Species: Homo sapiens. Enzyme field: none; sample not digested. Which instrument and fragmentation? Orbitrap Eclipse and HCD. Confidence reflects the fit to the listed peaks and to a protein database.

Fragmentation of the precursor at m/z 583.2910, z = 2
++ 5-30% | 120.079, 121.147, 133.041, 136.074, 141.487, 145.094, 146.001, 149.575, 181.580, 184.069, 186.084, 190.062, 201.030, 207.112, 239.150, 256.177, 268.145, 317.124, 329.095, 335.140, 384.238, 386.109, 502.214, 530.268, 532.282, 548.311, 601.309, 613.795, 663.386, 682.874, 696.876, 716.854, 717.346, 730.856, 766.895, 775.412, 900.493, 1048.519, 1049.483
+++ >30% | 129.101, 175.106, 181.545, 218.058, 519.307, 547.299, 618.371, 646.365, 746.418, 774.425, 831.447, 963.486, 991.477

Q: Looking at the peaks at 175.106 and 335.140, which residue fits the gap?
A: Here the gap is 160.034, a match for cysteine (C) with carbamidomethylation with its residue mass of 160.031.

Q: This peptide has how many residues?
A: A total of 10 residues.

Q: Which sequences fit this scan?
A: VRQYVQGC[+57.0215]GV, very high

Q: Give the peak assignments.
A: 175.106 = y2 +GV | 335.140 = y3 +C[+57.0215] | 256.177 = b2 +VR | 384.238 = b3 +Q | 547.299 = b4 +Y | 646.365 = b5 +V | 774.425 = b6 +Q | 831.447 = b7 +G | 991.477 = b8 +C[+57.0215] | 1049.483 = y9-NH3 | 239.150 = b2-NH3 | 530.268 = b4-NH3 | 519.307 = a4 | 618.371 = a5 | 963.486 = a8 | 218.058 = GC[+57.0215] internal | 133.041 = Imm-C(cam) | 136.074 = Imm-Y

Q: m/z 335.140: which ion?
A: The annotation at m/z 335.140 is y3, which stands for the last 3 residues (CGV), charge 1+.

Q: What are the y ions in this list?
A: y2 and y3.

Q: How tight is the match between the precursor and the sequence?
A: The mass error is -3.0 ppm, as the calculated m/z is 583.2928.

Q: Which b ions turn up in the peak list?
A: b2, b3, b4, b5, b6, b7 and b8.